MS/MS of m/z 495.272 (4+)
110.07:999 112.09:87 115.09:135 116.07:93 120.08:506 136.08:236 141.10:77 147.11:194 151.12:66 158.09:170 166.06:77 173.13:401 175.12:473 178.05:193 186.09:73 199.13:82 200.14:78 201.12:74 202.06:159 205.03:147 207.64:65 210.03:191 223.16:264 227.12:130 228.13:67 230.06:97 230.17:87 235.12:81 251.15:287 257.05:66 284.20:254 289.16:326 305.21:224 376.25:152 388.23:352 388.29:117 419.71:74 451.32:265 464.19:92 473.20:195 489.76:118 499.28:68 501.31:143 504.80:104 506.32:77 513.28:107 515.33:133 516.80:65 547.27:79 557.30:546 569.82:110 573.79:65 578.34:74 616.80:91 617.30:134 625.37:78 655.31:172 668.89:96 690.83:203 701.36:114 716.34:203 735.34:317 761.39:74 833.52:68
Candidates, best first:
* HDPHK[TMTpro]LVEGC[Carbamidomethyl]LVGGR | 70%
* anything else | 30%
Labelled peaks:
175.12,y1
289.16,y3
388.23,y4
501.31,y5
516.80,b6^2
158.09,y1-NH3
110.07,immonium H
112.09,immonium R-NH3
305.21,tag ion

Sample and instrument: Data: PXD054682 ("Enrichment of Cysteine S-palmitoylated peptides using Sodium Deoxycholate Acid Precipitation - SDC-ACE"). The study's record names Acyrthosiphon pisum and Mus musculus. The sample: material: tissue membrane protein fraction (pooled TMT mix of six tissues); tmt channels: kidney, heart, brain, liver, brown adipose tissue, white adipose tissue (2 replicates each), tissue mixture; extract: SDC-ACE enriched de-palmitoylated peptides; method: TMTpro labelling, high pH RP fractionation, Orbitrap Exploris 480, HCD; fraction: high pH fraction 04. Proteins were digested with trypsin. Fragmentation mode: HCD.